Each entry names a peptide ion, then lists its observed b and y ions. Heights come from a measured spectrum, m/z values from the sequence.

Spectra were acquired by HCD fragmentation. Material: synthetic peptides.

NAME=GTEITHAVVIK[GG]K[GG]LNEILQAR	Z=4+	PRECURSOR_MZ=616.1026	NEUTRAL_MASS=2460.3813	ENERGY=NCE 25
Peak m/z & I & label \\
768.445 & 999 & y18+++ \\
487.299 & 310 & y4 \\
725.430 & 310 & y17+++ \\
687.736 & 220 & y16+++ \\
159.076 & 200 & b2 \\
720.918 & 180 & y10++ \\
826.994 & 180 & y12++ \\
777.460 & 160 & y11++ \\
763.097 & 140 & b19+++ \\
809.415 & 140 & b8 \\
374.215 & 120 & y3 \\
600.383 & 100 & y5 \\
908.484 & 100 & b9 \\
931.510 & 90 & b15++ \\
599.849 & 80 & y9++ \\
654.053 & 70 & y15+++ \\
405.211 & 60 & b8++ \\
518.642 & 60 & y11+++ \\
843.468 & 60 & y7 \\
288.119 & 50 & b3 \\
551.665 & 50 & y12+++ \\
621.343 & 50 & b15+++ \\
659.037 & 50 & b16+++ \\
1021.568 & 50 & b10 \\
454.745 & 40 & b9++ \\
710.347 & 40 & b7 \\
729.425 & 40 & y6 \\
809.967 & 40 & b13++ \\
175.119 & 30 & y1 \\
246.156 & 30 & y2 \\
632.356 & 30 & b11++ \\
956.552 & 30 & y8 \\
988.052 & 30 & b16++ \\
244.153 & 20 & y4++ \\

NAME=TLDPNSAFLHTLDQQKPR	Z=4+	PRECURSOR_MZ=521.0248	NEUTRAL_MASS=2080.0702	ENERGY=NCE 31
Peak m/z & I & label \\
584.644 & 999 & y15+++ \\
771.411 & 809 & y6 \\
215.139 & 719 & b2 \\
770.915 & 719 & y13++ \\
827.937 & 669 & y14++ \\
561.804 & 480 & y9++ \\
691.881 & 450 & y11++ \\
330.166 & 370 & b3 \\
727.399 & 370 & y12++ \\
618.346 & 310 & y10++ \\
985.543 & 250 & y8 \\
272.172 & 240 & y2 \\
656.384 & 240 & y5 \\
493.275 & 210 & y8++ \\
622.987 & 210 & y16+++ \\
548.775 & 190 & b10++ \\
884.495 & 160 & y7 \\
400.267 & 120 & y3 \\
175.119 & 100 & y1 \\
552.294 & 90 & y14+++ \\
876.463 & 90 & y15++ \\
1122.601 & 90 & y9 \\
528.325 & 80 & y4 \\
328.696 & 50 & y5++ \\
1096.542 & 50 & b10 \\
374.872 & 40 & y9+++ \\
386.209 & 40 & y6++ \\
514.279 & 40 & y13+++ \\
442.751 & 30 & y7++ \\
461.589 & 30 & y11+++ \\
485.269 & 30 & y12+++ \\
599.299 & 30 & b11++ \\
412.567 & 20 & y10+++ \\
541.262 & 20 & b5 \\
699.331 & 20 & b7 \\
777.383 & 20 & b14++ \\
1235.686 & 20 & y10 \\

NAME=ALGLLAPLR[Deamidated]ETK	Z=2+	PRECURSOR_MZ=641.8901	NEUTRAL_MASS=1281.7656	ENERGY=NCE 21
Peak m/z & I & label \\
815.462 & 999 & y7 \\
744.425 & 969 & y6 \\
928.546 & 799 & y8 \\
355.234 & 599 & b4 \\
468.318 & 559 & b5 \\
539.355 & 529 & b6 \\
1098.652 & 260 & y10 \\
242.150 & 180 & b3 \\
185.128 & 160 & b2 \\
549.830 & 140 & y10++ \\
521.319 & 70 & y9++ \\
377.203 & 50 & y3 \\
248.160 & 40 & y2 \\
464.777 & 40 & y8++ \\
534.288 & 30 & y4 \\
1041.630 & 30 & y9 \\
147.113 & 20 & y1 \\
606.372 & 20 & y11++ \\
372.716 & 10 & y6++ \\
647.372 & 10 & y5 \\
906.577 & 10 & b9 \\
1035.620 & 10 & b10 \\

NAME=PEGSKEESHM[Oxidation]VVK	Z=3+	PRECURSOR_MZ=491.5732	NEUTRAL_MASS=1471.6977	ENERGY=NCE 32
Peak m/z & I & label \\
147.113 & 999 & y1 \\
688.330 & 879 & y12++ \\
623.808 & 799 & y11++ \\
227.103 & 639 & b2 \\
564.735 & 639 & b10++ \\
614.269 & 320 & b11++ \\
663.803 & 300 & b12++ \\
246.181 & 260 & y2 \\
716.376 & 220 & y6 \\
974.461 & 200 & y8 \\
757.336 & 140 & b7 \\

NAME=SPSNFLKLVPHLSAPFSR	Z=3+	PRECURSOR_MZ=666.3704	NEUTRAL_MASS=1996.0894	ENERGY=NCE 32
Peak m/z & I & label \\
664.341 & 999 & y6 \\
506.272 & 770 & y4 \\
777.425 & 704 & y7 \\
1011.537 & 672 & y9 \\
185.092 & 229 & b2 \\
175.119 & 213 & y1 \\
457.746 & 180 & y8++ \\
986.567 & 180 & b9 \\
577.309 & 164 & y5 \\
610.843 & 164 & b11++ \\
914.484 & 164 & y8 \\
907.010 & 131 & y16++ \\
676.396 & 115 & y12++ \\
732.938 & 115 & y13++ \\
887.499 & 115 & b8 \\
533.235 & 98 & b5 \\
646.320 & 98 & b6 \\
386.167 & 82 & b4 \\
1110.605 & 82 & y10 \\
272.124 & 65 & b3 \\
555.806 & 65 & y10++ \\
806.472 & 65 & y14++ \\
1223.690 & 65 & y11 \\
774.414 & 49 & b7 \\
863.494 & 49 & y15++ \\
409.219 & 33 & y3 \\
612.348 & 33 & y11++ \\
710.901 & 33 & b13++ \\
746.420 & 33 & b14++ \\
955.536 & 16 & y17++ \\

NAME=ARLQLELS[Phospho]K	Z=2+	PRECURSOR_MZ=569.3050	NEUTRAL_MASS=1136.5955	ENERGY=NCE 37
Peak m/z & I & label \\
711.415 & 999 & b6 \\
582.372 & 320 & b5 \\
469.288 & 260 & b4 \\
824.499 & 120 & b7 \\
228.146 & 80 & b2 \\
147.113 & 60 & y1 \\
341.230 & 40 & b3 \\
235.148 & 30 & b4++ \\
291.690 & 20 & b5++ \\

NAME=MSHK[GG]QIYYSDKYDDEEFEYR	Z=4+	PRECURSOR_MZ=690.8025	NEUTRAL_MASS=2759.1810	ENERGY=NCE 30
Peak m/z & I & label \\
879.860 & 999 & y13++ \\
614.293 & 909 & y4 \\
798.328 & 689 & y12++ \\
961.392 & 629 & y14++ \\
338.182 & 579 & y2 \\
467.225 & 470 & y3 \\
743.336 & 410 & y5 \\
839.419 & 390 & b6 \\
1102.432 & 370 & y8 \\
872.378 & 320 & y6 \\
726.335 & 310 & b5 \\
1265.496 & 300 & y9 \\
987.405 & 240 & y7 \\
420.213 & 210 & b6++ \\
697.299 & 200 & y10++ \\
754.812 & 200 & y11++ \\
175.119 & 190 & y1 \\
1002.483 & 190 & b7 \\
501.745 & 180 & b7++ \\
363.671 & 170 & b5++ \\
307.650 & 140 & y4++ \\
944.912 & 140 & b14++ \\
598.277 & 130 & b4 \\
1009.433 & 130 & b15++ \\
356.139 & 100 & b3 \\
877.054 & 100 & y19+++ \\
1073.955 & 100 & b16++ \\
583.277 & 90 & b8++ \\
1017.934 & 90 & y15++ \\

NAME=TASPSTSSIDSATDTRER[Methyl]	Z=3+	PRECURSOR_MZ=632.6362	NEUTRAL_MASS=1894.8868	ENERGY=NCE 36
Peak m/z & I & label \\
770.366 & 999 & y14++ \\
818.892 & 949 & y15++ \\
726.850 & 749 & y13++ \\
475.239 & 739 & y8++ \\
676.326 & 729 & y12++ \\
173.092 & 619 & b2 \\
632.810 & 539 & y11++ \\
862.408 & 509 & y16++ \\
575.326 & 300 & y4 \\
288.167 & 260 & y4++ \\
260.124 & 180 & b3 \\
532.752 & 180 & y9++ \\
589.294 & 130 & y10++ \\
949.470 & 100 & y8 \\
854.387 & 40 & b17++ \\
897.927 & 40 & y17++ \\
189.135 & 20 & y1 \\
431.723 & 20 & y7++ \\

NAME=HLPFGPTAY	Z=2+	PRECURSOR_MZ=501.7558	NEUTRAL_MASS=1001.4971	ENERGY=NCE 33
Peak m/z & I & label \\
182.081 & 999 & y1 \\
552.293 & 799 & b5 \\
251.150 & 529 & b2 \\
253.118 & 310 & y2 \\
821.430 & 240 & b8 \\
495.271 & 220 & b4 \\
750.393 & 210 & b7 \\
375.700 & 70 & b7++ \\
649.346 & 50 & b6 \\
451.219 & 40 & y4 \\
411.219 & 30 & b8++ \\
325.176 & 20 & b6++ \\
508.240 & 20 & y5 \\